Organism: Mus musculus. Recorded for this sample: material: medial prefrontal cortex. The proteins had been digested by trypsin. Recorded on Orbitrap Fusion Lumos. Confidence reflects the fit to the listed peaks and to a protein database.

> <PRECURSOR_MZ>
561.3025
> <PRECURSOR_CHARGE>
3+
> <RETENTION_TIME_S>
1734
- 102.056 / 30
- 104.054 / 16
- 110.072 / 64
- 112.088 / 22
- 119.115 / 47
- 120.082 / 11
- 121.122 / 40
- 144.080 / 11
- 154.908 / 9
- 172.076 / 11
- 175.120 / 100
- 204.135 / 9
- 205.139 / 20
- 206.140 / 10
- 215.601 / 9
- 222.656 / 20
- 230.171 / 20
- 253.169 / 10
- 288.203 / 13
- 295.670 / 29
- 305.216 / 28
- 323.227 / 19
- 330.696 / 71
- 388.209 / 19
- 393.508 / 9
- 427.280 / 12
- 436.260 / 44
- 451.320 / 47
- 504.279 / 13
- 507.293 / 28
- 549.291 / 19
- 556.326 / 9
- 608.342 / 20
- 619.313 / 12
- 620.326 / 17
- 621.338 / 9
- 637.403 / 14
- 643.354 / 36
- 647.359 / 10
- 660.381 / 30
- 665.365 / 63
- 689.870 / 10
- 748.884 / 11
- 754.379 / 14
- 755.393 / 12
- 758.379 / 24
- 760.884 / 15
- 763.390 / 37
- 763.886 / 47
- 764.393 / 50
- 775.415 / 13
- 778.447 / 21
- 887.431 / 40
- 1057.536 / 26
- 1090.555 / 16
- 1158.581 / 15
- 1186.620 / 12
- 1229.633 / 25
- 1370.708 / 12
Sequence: (tmtpro)-MATGIEDSELRR
Probability correct: 99%
Next best: n/a
PTMs: a TMTpro tag on the N-terminus | Molecular formula: C63[13C]7H121N19[15N]2O24S | Precursor mass error: +4.0 ppm | Share of listed intensity explained: 50% | Bonds covered: 9 of 11 | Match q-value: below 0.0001 | Source protein: Cullin-4A (Cul4a, Q3TCH7) | Location: 615-626 | Measured neutral mass: 1680.886 Da | Stretches of unproven order: S8-E9, L10-R11
Peak assignments: 102.056 [immonium E] | 104.054 [immonium M] | 112.088 [immonium R-NH3] | 175.120 [y1] | 222.656 [y3^2] | 305.216 [whole tag] | 330.696 [y5^2] | 388.209 [y6^2] | 427.280 [y3-NH3] | 436.260 [b1] | 507.293 [b2] | 556.326 [y4-NH3] | 608.342 [b3] | 643.354 [y5-NH3] | 647.359 [b4-H2O] | 660.381 [y5] | 665.365 [b4] | 758.379 [y6-NH3] | 775.415 [y6] | 778.447 [b5] | 887.431 [y7-NH3] | 1057.536 [y9-NH3] | 1158.581 [y10-NH3] | 1229.633 [y11-NH3]